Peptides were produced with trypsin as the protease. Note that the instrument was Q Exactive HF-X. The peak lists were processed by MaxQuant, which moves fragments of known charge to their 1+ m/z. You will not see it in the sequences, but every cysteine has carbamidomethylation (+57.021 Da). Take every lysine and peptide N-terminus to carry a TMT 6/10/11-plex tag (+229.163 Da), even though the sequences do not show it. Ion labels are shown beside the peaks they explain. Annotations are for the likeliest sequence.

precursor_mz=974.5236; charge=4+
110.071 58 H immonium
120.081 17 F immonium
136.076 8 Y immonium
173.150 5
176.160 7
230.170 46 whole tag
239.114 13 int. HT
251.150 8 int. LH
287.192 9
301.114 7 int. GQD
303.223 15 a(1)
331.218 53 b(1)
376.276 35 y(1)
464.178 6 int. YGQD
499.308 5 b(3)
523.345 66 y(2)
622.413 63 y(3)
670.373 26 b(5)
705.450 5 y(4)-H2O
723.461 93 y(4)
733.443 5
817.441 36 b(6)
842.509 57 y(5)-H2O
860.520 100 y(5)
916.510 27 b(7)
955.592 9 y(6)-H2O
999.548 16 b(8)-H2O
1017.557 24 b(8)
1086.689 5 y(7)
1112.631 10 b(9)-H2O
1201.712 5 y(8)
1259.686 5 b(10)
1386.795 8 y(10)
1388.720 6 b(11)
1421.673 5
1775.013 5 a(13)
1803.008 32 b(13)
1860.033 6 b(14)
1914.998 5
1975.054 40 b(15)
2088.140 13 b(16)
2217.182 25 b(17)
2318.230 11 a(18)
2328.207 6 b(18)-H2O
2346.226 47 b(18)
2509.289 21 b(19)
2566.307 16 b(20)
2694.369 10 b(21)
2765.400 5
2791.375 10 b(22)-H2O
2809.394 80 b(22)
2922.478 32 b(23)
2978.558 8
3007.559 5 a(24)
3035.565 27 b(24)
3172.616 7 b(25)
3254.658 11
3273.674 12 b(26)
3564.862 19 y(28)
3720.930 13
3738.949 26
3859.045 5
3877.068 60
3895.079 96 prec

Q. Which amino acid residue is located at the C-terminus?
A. Lysine, K.

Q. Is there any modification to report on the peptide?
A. No modification to report.

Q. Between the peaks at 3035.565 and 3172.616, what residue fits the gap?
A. Gap: 137.051 | Match: histidine (H) | Residue mass: 137.059

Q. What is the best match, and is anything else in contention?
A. TPAGNFVTLEEGKGDLEEYGQDLLHTVFK
Confidence: firm
Competing matches: none

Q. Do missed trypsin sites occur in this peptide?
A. The peptide has 1, after K13.

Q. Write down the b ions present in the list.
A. b1, b3, b5, b6, b7, b8, b10, b11, b13, b14, b15, b16, b17, b18, b19, b20, b21, b22, b23, b24, b25 and b26.

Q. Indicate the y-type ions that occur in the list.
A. y1, y2, y3, y4, y5, y7, y8, y10 and y28.

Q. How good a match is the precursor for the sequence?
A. The calculated value is m/z 974.5238, and the resulting error is -0.2 ppm.